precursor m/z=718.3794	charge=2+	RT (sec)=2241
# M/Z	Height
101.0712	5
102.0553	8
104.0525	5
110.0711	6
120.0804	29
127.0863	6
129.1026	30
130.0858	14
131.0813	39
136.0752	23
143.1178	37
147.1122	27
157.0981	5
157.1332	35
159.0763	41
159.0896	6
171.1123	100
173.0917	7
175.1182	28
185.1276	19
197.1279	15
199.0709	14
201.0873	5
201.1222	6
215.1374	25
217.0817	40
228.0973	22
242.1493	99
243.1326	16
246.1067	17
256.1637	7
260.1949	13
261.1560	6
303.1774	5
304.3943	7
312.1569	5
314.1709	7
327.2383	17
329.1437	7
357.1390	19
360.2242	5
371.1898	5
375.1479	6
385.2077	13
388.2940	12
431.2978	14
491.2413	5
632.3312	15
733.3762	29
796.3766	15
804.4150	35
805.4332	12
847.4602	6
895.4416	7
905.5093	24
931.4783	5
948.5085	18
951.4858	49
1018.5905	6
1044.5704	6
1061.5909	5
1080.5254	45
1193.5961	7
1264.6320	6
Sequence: SASELTDAMVK(+43.01)LK - probable, 90%
Elemental formula: C60H106N16O22S
Monoisotopic mass: 1434.7388 Da
Bonds covered: 8 of 12
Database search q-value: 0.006
From protein: Phosphoribulokinase, chloroplastic (PCOR1329_LOCUS50215, A0ABN9UNS3)
Measured neutral mass: 1434.744 Da
Fragment assignments: b2+ 159.08, a2+ 131.08, y1-H2O+ 129.10, y1+ 147.11, b3-H2O+ 228.10, b4-H2O+ 357.14, y8+ 948.51, b3+ 246.11, y3+ 431.30, y1-NH3+ 130.09, y2+ 260.19, immonium E 102.06, y7+ 847.46, b4+ 375.15, y9-NH3+ 1044.57, y9+ 1061.59, y8-NH3+ 931.48, immonium M 104.05

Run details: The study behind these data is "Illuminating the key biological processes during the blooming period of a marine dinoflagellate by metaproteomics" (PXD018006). Biological source: Prorocentrum donghaiense. Recorded for this sample: material: cells (field phytoplankton); setting: coastal sea, dinoflagellate bloom area; extract: tryptic peptides, high-pH reversed-phase fraction. Peptides were produced with trypsin as the protease. Spectra from Q Exactive HF, fragmentation method HCD.